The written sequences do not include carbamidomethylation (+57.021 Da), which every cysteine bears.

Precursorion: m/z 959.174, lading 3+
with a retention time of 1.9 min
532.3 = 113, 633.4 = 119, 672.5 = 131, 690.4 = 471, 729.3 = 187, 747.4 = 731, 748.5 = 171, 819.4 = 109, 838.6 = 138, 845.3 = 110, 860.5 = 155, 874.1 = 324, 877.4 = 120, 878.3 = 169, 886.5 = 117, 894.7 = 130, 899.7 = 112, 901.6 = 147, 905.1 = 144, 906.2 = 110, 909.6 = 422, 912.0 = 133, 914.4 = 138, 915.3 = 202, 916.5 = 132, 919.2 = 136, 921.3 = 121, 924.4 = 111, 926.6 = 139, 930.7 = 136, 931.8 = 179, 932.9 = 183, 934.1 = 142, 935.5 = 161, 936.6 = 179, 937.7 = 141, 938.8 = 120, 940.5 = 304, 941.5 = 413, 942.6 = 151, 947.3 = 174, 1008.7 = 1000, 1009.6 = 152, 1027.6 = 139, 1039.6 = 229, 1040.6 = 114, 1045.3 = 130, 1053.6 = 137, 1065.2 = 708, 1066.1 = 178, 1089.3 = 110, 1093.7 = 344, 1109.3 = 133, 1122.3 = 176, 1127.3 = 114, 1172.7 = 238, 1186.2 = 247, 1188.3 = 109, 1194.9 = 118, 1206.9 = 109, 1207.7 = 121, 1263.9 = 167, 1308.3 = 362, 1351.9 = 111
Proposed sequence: LSSAQPTAGTGYELDAIAAVVLGGTSLAGGK (90%)
Modifications: none | Calculated mass: 2874.4975 Da | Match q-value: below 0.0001
Explained peaks: y6 = 532.3 | y7 = 633.4 | y8 = 690.4 | y9 = 747.4 | y9 M+1 = 748.5 | b17++ = 838.6 | y10 = 860.5 | b18++ = 874.1 | b19++ = 909.6 | b10 = 914.4 | b21++ = 1008.7 | b22++ = 1065.2 | b23++ = 1093.7 | b24++ = 1122.3 | b25++ = 1172.7 | b28++ = 1308.3

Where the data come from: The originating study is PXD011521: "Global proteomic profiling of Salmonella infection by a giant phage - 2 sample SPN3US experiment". Protein digestion was performed with trypsin. The instrument used was LTQ Orbitrap Velos. Expect fragment mass errors of up to 0.5 m/z.